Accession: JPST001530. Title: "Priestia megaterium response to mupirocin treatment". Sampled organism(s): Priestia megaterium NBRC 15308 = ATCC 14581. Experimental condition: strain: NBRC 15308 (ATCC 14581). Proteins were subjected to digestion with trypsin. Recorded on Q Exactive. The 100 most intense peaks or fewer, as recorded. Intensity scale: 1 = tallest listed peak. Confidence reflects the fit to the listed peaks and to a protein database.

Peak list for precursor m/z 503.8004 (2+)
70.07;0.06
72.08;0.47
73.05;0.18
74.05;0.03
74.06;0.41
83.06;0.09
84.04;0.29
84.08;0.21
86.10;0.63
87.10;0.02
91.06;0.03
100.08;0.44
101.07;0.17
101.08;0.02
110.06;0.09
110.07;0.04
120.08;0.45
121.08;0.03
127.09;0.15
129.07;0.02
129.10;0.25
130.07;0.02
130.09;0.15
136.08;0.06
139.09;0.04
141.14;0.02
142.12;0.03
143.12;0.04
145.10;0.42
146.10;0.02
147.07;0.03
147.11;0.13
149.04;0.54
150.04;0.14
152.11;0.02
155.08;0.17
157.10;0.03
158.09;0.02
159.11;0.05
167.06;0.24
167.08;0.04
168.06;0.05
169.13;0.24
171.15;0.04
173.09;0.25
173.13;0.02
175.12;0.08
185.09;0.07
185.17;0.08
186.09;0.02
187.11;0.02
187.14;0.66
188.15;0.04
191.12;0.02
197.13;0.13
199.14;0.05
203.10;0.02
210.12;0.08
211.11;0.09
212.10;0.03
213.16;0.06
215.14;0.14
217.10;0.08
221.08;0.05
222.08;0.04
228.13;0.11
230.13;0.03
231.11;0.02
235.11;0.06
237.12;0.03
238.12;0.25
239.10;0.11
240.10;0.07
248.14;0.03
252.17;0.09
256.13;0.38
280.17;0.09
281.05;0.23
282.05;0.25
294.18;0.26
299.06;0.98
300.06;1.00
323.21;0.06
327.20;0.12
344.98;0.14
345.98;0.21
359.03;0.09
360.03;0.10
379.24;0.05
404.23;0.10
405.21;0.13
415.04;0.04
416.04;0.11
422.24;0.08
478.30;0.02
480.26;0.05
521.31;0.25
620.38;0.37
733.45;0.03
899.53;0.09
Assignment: ATTIVVQFK
How sure: firm, 99%
Other possibilities: none
Formula: C47H79N11O13
Calculated monoisotopic mass: 1005.5859 Da
Mass error: +0.4 ppm
Explained intensity: 39%
Bonds covered: 7 of 8
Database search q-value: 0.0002
Order not shown by the fragments: A1-T2
Peak identities: 147.11 y1, 294.18 y2, 422.24 y3, 521.31 y4, 620.38 y5, 733.45 y6, 173.09 b2, 129.10 y1-H2O, 130.09 y1-NH3, 404.23 y3-H2O, 405.21 y3-NH3, 155.08 b2-H2O, 256.13 b3-H2O, 145.10 a2, 327.20 internal VVQ, 72.08 Imm-V, 74.06 Imm-T, 84.04 Imm-Q-NH3, 84.08 Imm-K-NH3, 86.10 Imm-L/I, 101.07 Imm-Q, 120.08 Imm-F, 87.10 Imm-L/I isotope, 121.08 Imm-F isotope, 146.10 a2 isotope